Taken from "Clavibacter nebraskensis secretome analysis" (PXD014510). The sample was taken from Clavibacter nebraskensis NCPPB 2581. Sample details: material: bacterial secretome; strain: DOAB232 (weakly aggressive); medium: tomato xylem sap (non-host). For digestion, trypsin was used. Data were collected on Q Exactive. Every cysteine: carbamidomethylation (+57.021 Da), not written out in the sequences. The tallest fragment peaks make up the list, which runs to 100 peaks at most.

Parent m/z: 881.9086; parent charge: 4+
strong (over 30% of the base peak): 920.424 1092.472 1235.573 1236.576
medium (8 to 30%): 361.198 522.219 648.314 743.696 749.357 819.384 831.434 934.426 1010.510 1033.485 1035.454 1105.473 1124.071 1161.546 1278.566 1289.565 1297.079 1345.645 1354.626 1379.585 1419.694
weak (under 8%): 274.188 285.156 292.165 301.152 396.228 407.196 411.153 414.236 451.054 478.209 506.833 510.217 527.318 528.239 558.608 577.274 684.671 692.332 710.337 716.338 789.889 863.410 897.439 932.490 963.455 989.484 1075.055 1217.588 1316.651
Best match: YKDDPTVIGVDLHNEPHGSATWGDGNTATDWR
Est. probability: 0.99
Modifications: none
Molecular formula: C153H222N44O53
Monoisotopic mass: 3523.6029 Da
Intensity explained: 61%
Bonds covered: 19 of 31
Protein: Endoglucanase (cel, A0AAI9EL30)
Taxon: Clavibacter nebraskensis
Residues the ladder does not order: Y1-K2, P5-V7, V10-L12, H13-P16, H17-S19, T29-D30, W31-R32
What each peak is:
361.198 → y2 +WR
577.274 → y4 +TD
648.314 → y5 +A
749.357 → y6 +T
863.410 → y7 +N
920.424 → y8 +G
1035.454 → y9 +D
1092.472 → y10 +G
1278.566 → y11 +W
1379.585 → y12 +T
1297.079 → y24^2
292.165 → b2 +YK
407.196 → b3 +D
522.219 → b4 +D
819.384 → b7 +PTV
932.490 → b8 +I
989.484 → b9 +G
1316.651 → b12 +VDL
897.439 → b16^2
692.332 → b19^3 +HGS
1236.576 → b23-H2O^2